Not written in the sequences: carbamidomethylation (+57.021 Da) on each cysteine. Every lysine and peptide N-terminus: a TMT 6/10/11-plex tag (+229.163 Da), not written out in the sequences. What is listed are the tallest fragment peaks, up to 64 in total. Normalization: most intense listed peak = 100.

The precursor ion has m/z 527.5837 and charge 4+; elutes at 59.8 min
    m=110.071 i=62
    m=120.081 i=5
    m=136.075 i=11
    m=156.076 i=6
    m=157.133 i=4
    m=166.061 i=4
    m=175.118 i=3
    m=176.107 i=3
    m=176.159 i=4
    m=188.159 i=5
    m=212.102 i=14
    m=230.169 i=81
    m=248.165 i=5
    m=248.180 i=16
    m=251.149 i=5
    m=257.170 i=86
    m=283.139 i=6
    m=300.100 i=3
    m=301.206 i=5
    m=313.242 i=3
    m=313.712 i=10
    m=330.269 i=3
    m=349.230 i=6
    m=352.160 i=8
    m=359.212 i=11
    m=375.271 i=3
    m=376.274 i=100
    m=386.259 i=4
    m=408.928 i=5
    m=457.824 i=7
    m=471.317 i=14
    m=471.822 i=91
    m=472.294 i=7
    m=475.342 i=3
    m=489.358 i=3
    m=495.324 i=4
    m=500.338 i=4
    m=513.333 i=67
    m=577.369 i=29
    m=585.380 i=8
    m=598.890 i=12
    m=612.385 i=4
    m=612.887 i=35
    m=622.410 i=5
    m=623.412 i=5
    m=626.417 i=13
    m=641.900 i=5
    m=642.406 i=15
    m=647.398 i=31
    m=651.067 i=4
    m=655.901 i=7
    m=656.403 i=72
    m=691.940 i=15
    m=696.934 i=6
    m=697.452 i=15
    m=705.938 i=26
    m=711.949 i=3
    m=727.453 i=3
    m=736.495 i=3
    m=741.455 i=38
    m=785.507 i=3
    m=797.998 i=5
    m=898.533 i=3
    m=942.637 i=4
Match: ELLKPNASVALHK
Estimated confidence: 0.99
PTMs: only the fixed ones
Theoretical neutral mass: 2106.3133 Da
Precursor error: -3.6 ppm
Cleavages seen: 11 of 12
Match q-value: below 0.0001
Protein match: 26S proteasome regulatory subunit 6B (Psmc4, P54775)
Residues: 122-134
Ion assignments:
    m=110.071 i=62 <imm(H)>
    m=120.081 i=5 <unknown>
    m=136.075 i=11 <unknown>
    m=156.076 i=6 <unknown>
    m=157.133 i=4 <unknown>
    m=166.061 i=4 <unknown>
    m=175.118 i=3 <unknown>
    m=176.107 i=3 <unknown>
    m=176.159 i=4 <unknown>
    m=188.159 i=5 <unknown>
    m=212.102 i=14 <internal-PN>
    m=230.169 i=81 <whole tag>
    m=248.165 i=5 <unknown>
    m=248.180 i=16 <unknown>
    m=251.149 i=5 <internal-LH>
    m=257.170 i=86 <y2++>
    m=283.139 i=6 <internal-PNA>
    m=300.100 i=3 <unknown>
    m=301.206 i=5 <unknown>
    m=313.242 i=3 <unknown>
    m=313.712 i=10 <y3++>
    m=330.269 i=3 <unknown>
    m=349.230 i=6 <y4++>
    m=352.160 i=8 <unknown>
    m=359.212 i=11 <b1>
    m=375.271 i=3 <unknown>
    m=376.274 i=100 <y1>
    m=386.259 i=4 <unknown>
    m=408.928 i=5 <unknown>
    m=457.824 i=7 <unknown>
    m=471.317 i=14 <unknown>
    m=471.822 i=91 <b4++>
    m=472.294 i=7 <b2>
    m=475.342 i=3 <unknown>
    m=489.358 i=3 <unknown>
    m=495.324 i=4 <y2-H2O>
    m=500.338 i=4 <unknown>
    m=513.333 i=67 <y2>
    m=577.369 i=29 <b6++>
    m=585.380 i=8 <b3>
    m=598.890 i=12 <unknown>
    m=612.385 i=4 <unknown>
    m=612.887 i=35 <b7++>
    m=622.410 i=5 <unknown>
    m=623.412 i=5 <unknown>
    m=626.417 i=13 <y3>
    m=641.900 i=5 <unknown>
    m=642.406 i=15 <unknown>
    m=647.398 i=31 <b8-H2O++>
    m=651.067 i=4 <unknown>
    m=655.901 i=7 <unknown>
    m=656.403 i=72 <b8++>
    m=691.940 i=15 <unknown>
    m=696.934 i=6 <b9-H2O++>
    m=697.452 i=15 <y4>
    m=705.938 i=26 <b9++>
    m=711.949 i=3 <unknown>
    m=727.453 i=3 <unknown>
    m=736.495 i=3 <unknown>
    m=741.455 i=38 <b10++>
    m=785.507 i=3 <unknown>
    m=797.998 i=5 <b11++>
    m=898.533 i=3 <unknown>
    m=942.637 i=4 <b4>

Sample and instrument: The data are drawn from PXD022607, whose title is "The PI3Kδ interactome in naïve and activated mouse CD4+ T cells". The sample comes from Mus musculus. Experimental condition: material: CD4+ T cell blasts; extract: streptavidin affinity purification; mixed: p110δ-AviTag vs control pull-down, unstimulated vs TCR-stimulated. Enzyme used for proteolysis: trypsin. Spectra were recorded on Q Exactive Plus using HCD fragmentation.